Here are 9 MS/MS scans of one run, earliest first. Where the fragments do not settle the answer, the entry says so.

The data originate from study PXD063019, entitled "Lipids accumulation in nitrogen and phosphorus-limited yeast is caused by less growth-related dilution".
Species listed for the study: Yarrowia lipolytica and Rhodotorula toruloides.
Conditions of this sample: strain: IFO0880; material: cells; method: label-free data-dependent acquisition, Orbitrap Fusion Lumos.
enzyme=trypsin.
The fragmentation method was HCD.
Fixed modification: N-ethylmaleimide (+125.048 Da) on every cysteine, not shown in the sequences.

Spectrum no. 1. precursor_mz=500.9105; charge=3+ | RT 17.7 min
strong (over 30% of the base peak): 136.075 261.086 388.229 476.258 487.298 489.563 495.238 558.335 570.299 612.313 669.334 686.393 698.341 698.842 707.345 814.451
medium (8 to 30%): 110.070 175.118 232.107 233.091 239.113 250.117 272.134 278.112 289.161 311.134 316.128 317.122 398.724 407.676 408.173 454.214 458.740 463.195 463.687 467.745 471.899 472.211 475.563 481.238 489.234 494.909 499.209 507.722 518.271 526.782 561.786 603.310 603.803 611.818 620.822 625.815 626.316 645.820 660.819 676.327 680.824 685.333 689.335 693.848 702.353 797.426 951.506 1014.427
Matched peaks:
- 175.118: y1
- 289.161: y2
- 388.229: y3
- 487.298: y4
- 558.335: y5
- 686.393: y6
- 814.451: y7
- 951.506: y8
- 476.258: y8++
- 526.782: y9++
- 570.299: y10++
- 620.822: y11++
- 702.353: y12++
- 261.086: b2
- 408.173: b7++
- 1014.427: b9
- 272.134: y2-NH3
- 797.426: y7-NH3
- 467.745: y8-NH3++
- 518.271: y9-NH3++
- 561.786: y10-NH3++
- 611.818: y11-H2O++
- 612.313: y11-NH3++
- 463.195: b8-H2O++
- 463.687: b8-NH3++
- 233.091: a2
- 494.909: precursor-H2O+++
- 495.238: precursor-NH3+++
- 239.113: TH internal
- 110.070: imm(H)
- 136.075: imm(Y)
Candidate peptides:
* N(-17.03)YTSTHQQAVVNR	0.70
* something unlisted	0.30

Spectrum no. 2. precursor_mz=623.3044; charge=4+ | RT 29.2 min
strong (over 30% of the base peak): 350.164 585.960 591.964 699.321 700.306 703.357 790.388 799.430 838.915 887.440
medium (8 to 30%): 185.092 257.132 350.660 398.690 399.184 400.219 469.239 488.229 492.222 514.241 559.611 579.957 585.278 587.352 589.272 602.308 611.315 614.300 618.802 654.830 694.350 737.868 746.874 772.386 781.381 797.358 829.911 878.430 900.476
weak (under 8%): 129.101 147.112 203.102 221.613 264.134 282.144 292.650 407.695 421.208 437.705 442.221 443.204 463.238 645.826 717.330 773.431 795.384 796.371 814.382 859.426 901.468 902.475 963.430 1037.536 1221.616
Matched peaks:
- 147.112: y1
- 587.352: y5
- 799.430: y7
- 400.219: y7++
- 900.476: y8
- 1037.536: y9
- 1221.616: y11
- 611.315: y11++
- 654.830: y12++
- 703.357: y13++
- 469.239: y13+++
- 746.874: y14++
- 790.388: y15++
- 838.915: y16++
- 559.611: y16+++
- 887.440: y17++
- 591.964: y17+++
- 602.308: b6
- 717.330: b7
- 814.382: b8
- 407.695: b8++
- 129.101: y1-H2O
- 645.826: y12-H2O++
- 694.350: y13-H2O++
- 737.868: y14-H2O++
- 781.381: y15-H2O++
- 829.911: y16-H2O++
- 878.430: y17-H2O++
- 442.221: b4-H2O
- 443.204: b4-NH3
- 221.613: b4-H2O++
- 514.241: b5-NH3
- 257.132: b5-H2O++
- 585.278: b6-NH3
- 292.650: b6-H2O++
- 699.321: b7-H2O
- 700.306: b7-NH3
- 350.164: b7-H2O++
- 796.371: b8-H2O
- 797.358: b8-NH3
- 398.690: b8-H2O++
- 399.184: b8-NH3++
- 618.802: precursor-H2O++++
- 185.092: PS internal
- 264.134: PPS-H2O internal
- 282.144: PPS internal
- 492.222: PHAAD internal
- 589.272: PPHAAD internal
Candidate peptides:
* QPPHAADPPSSPSPSHTPDQAQLK	0.99
Elemental formula: C107H164N32O37 | Precursor mass error: -2.0 ppm | From protein: TauD/TfdA-like domain-containing protein (FGENESH: predicted gene_6.505, A0A0K3CGJ8)

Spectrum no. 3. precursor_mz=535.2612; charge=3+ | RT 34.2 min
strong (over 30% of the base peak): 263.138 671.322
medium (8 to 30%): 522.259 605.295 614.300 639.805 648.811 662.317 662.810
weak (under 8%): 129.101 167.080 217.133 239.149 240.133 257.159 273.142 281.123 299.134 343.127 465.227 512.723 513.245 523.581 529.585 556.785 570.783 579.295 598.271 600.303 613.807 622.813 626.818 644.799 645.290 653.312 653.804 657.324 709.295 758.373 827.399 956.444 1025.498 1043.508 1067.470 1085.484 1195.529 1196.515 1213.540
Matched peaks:
- 263.138: y2
- 662.317: y6
- 257.159: b2
- 758.373: b6
- 1043.508: b9
- 522.259: b9++
- 570.783: b10++
- 614.300: b11++
- 671.322: b12++
- 645.290: y6-NH3
- 239.149: b2-H2O
- 240.133: b2-NH3
- 1025.498: b9-H2O
- 605.295: b11-H2O++
- 662.810: b12-NH3++
- 529.585: precursor-NH3+++
- 281.123: PSN-H2O internal
- 299.134: PSN internal
Candidate peptides:
* KQEESRPSTPSNPF	0.99
Elemental formula: C68H106N20O25 | Precursor mass error: -1.3 ppm | Termini: one end was not made by the enzyme

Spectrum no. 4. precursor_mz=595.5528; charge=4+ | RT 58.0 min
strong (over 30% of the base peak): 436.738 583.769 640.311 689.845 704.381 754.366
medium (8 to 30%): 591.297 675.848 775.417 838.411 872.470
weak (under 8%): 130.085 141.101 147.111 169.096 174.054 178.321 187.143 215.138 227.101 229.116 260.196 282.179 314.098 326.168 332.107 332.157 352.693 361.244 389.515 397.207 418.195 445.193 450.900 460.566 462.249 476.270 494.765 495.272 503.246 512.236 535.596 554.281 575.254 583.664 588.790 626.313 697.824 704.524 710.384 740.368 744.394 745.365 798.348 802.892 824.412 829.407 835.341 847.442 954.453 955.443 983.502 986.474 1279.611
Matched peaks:
- 147.111: y1
- 260.196: y2
- 361.244: y3
- 476.270: y4
- 591.297: y5
- 704.381: y6
- 352.693: y6++
- 775.417: y7
- 872.470: y8
- 436.738: y8++
- 332.157: b2
- 798.348: b6
- 954.453: b7
- 583.769: b9++
- 389.515: b9+++
- 1279.611: b10
- 640.311: b10++
- 689.845: b11++
- 754.366: b12++
- 503.246: b12+++
- 802.892: b13++
- 535.596: b13+++
- 838.411: b14++
- 130.085: y1-NH3
- 983.502: y9-H2O
- 575.254: b9-NH3++
- 745.365: b12-H2O++
- 829.407: b14-H2O++
- 141.101: PA-CO internal
- 169.096: PA internal
- 187.143: TL-CO internal
- 215.138: TL internal
- 227.101: EP internal
- 229.116: DL internal
- 282.179: PAL internal
- 314.098: DDT-H2O internal
- 326.168: PDL internal
- 332.107: DDT internal
- 397.207: VEPA internal
- 445.193: LDDT internal
- 512.236: PALDD internal
- 554.281: PDLVE internal
Candidate peptides:
* LW(+31.99)NSQHRPDLVEPALDDTLK	0.85
* something unlisted	0.15
Elemental formula: C104H163N29O35 | Precursor mass error: -1.9 ppm

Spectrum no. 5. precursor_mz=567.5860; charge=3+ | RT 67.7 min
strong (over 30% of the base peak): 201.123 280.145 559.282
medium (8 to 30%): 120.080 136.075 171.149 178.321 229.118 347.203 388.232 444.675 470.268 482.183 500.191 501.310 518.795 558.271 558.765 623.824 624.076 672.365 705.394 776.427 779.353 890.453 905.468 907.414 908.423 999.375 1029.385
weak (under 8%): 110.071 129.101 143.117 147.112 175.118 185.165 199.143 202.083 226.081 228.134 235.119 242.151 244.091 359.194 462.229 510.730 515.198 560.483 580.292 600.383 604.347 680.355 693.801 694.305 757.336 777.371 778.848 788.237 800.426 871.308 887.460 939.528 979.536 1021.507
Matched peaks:
- 175.118: y1
- 347.203: y3
- 462.229: y4
- 559.282: y5
- 280.145: y5++
- 672.365: y6
- 800.426: y7
- 693.801: y12++
- 778.848: y14++
- 202.083: b3
- 788.237: b8
- 1029.385: b10
- 228.134: GGL internal
- 242.151: GLA internal
- 136.075: imm(Y)
- 694.305: y12++ 13C
Candidate peptides:
* SGGLAEGYLQLPDATR with an iron(III) ion in place of three protons (+52.911 Da) (unlocalised)	0.90

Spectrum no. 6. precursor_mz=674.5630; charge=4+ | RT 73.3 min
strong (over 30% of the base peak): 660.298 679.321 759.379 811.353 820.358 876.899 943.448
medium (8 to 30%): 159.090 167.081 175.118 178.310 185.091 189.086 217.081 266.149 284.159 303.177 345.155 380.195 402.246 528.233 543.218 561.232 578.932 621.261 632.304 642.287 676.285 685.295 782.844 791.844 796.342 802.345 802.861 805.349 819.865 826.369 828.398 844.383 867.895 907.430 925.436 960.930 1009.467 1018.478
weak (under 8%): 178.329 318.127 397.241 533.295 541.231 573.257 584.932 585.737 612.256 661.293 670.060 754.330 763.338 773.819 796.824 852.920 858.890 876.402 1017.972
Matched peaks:
- 175.118: y1
- 303.177: y2
- 402.246: y3
- 533.295: y4
- 759.379: y6
- 380.195: y6++
- 585.737: y10++
- 621.261: y11++
- 685.295: y12++
- 763.338: y14++
- 791.844: y15++
- 820.358: y16++
- 876.899: y17++
- 1018.478: y20++
- 217.081: b2
- 318.127: b3
- 561.232: b5
- 660.298: b6
- 844.383: b8
- 943.448: b9
- 828.398: y7-H2O
- 612.256: y11-H2O++
- 676.285: y12-H2O++
- 754.330: y14-H2O++
- 782.844: y15-H2O++
- 811.353: y16-H2O++
- 867.895: y17-H2O++
- 960.930: y19-H2O++
- 1009.467: y20-H2O++
- 543.218: b5-H2O
- 642.287: b6-H2O
- 826.369: b8-H2O
- 925.436: b9-H2O
- 189.086: a2
- 632.304: a6
- 670.060: precursor-H2O++++
- 167.081: PS-H2O internal
- 185.091: PS internal
- 266.149: VPS-H2O internal
- 284.159: VPS internal
- 345.155: TGW internal
- 397.241: PSVI internal
- 159.090: imm(W)
Candidate peptides:
* SETGWVPSVIGGGVQADANSPEMVQR and an aluminium ion in place of three protons (+23.958 Da), position not fixed by the fragments	0.90

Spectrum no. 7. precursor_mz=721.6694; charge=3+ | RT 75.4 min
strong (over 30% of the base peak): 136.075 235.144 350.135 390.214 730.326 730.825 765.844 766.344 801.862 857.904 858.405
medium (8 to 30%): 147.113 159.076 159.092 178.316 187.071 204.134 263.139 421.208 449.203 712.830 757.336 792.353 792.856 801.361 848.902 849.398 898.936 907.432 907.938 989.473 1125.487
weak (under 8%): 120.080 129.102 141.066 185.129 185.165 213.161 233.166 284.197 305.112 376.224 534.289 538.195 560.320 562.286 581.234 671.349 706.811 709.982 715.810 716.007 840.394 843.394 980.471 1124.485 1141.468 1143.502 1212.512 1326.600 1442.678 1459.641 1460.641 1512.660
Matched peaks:
- 147.113: y1
- 204.134: y2
- 390.214: y3
- 560.320: y5
- 1459.641: y13
- 730.326: y13++
- 765.844: y14++
- 801.361: y15++
- 857.904: y16++
- 907.432: y17++
- 187.071: b2
- 350.135: b3
- 449.203: b4
- 562.286: b5
- 129.102: y1-H2O
- 1124.485: y10-H2O
- 1125.487: y10-NH3
- 1512.660: y14-H2O
- 757.336: y14-NH3++
- 792.353: y15-H2O++
- 792.856: y15-NH3++
- 848.902: y16-H2O++
- 849.398: y16-NH3++
- 159.076: a2
- 421.208: a4
- 534.289: a5
- 185.129: LA internal
- 185.165: VL-CO internal
- 213.161: VL internal
- 235.144: YV-CO internal
- 263.139: YV internal
- 284.197: VLA internal
- 376.224: YVL internal
- 136.075: imm(Y)
- 159.092: imm(W)
- 730.825: y13++ 13C
- 766.344: y14++ 13C
- 907.938: y17++ 13C
- 1460.641: y13 13C
Candidate peptides:
* GEYVLAAPGYSQVDEGIWGK with an aluminium ion in place of three protons (+23.958 Da) (unlocalised)	0.90

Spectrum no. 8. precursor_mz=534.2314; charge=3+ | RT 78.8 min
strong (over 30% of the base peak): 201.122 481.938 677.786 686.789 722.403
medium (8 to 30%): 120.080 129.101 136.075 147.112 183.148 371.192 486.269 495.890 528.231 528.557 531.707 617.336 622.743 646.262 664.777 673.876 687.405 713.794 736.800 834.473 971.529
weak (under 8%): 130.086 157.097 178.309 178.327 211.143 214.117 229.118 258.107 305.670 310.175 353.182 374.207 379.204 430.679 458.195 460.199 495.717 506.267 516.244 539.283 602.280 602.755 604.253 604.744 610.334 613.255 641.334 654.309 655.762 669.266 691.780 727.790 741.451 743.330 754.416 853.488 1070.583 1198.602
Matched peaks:
- 147.112: y1
- 310.175: y2
- 539.283: y4
- 654.309: y5
- 613.255: y9++
- 686.789: y10++
- 458.195: y10+++
- 743.330: y11++
- 495.890: y11+++
- 229.118: b2
- 129.101: y1-H2O
- 130.086: y1-NH3
- 604.253: y9-H2O++
- 604.744: y9-NH3++
- 677.786: y10-H2O++
- 201.122: a2
- 528.231: precursor-H2O+++
- 528.557: precursor-NH3+++
- 120.080: imm(F)
- 136.075: imm(Y)
Candidate peptides:
* DIFQEIYDTQYK, carrying a calcium ion in place of two protons (+37.947 Da) at an undetermined site	0.90

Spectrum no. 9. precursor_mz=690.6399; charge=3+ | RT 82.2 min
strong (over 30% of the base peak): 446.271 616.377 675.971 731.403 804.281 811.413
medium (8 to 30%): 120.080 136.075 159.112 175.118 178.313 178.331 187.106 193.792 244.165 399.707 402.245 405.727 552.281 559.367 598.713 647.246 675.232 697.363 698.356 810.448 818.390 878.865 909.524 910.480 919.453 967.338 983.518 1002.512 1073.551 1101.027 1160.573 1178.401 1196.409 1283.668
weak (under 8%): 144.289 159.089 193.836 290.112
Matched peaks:
- 175.118: y1
- 446.271: y4
- 559.367: y5
- 616.377: y6
- 731.403: y7
- 1002.512: y10
- 552.281: y11++
- 187.106: b2
- 675.232: b6
- 804.281: b7
- 967.338: b8
- 159.112: a2
- 120.080: imm(F)
- 136.075: imm(Y)
Candidate peptides:
* VSFDMAEYTGDVDGLGTLR and an aluminium ion in place of three protons (+23.958 Da), position not fixed by the fragments	0.90